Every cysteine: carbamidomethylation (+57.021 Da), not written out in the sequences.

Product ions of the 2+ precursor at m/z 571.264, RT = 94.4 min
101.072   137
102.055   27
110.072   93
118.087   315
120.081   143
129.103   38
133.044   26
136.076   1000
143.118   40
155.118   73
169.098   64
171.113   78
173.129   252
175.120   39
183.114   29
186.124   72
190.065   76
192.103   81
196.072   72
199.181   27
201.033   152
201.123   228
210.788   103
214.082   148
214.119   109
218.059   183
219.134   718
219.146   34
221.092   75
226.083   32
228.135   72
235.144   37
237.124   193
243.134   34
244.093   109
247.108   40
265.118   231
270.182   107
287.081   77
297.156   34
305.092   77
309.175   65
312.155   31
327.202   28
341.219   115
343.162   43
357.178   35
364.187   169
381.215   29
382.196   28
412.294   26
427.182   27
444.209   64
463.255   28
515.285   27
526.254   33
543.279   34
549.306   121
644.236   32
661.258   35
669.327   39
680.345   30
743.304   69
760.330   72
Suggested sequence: GCSLENVYTV
P(correct): 99%
Alternative assignments: n/a
Elemental formula: C48H76N12O18S
Monoisotopic mass: 1140.5121 Da
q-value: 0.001
Source protein: Laminin subunit alpha-2 (LAMA2, P24043)
Protein positions: 2520-2529
Cleavage: one end was not made by the enzyme
Fragment assignments:
imm E	102.055
y1	118.087
imm C(cam)	133.044
imm Y	136.076
internal-NV-28	186.124
a2	190.065
y2-18	201.123
internal-NV	214.119
b2	218.059
y2	219.134
internal-EN-18	226.083
internal-YT-28	237.124
internal-LE	243.134
internal-EN	244.093
internal-YT-18	247.108
internal-YT	265.118
b3-18	287.081
b3	305.092
internal-ENV	343.162
internal-LEN	357.178
y3-18	364.187
y3	382.196
internal-SLEN	444.209
y4-18	463.255
b6-17	644.236
b6	661.258
b7-17	743.304
b7	760.330

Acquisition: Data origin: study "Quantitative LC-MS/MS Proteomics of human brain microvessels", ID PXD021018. Biological source: Homo sapiens. Recorded for this sample: material: brain microvessels; extract: tryptic peptides (FASP). The peptides come from proteins digested with trypsin. Measured on Q Exactive HF (HCD).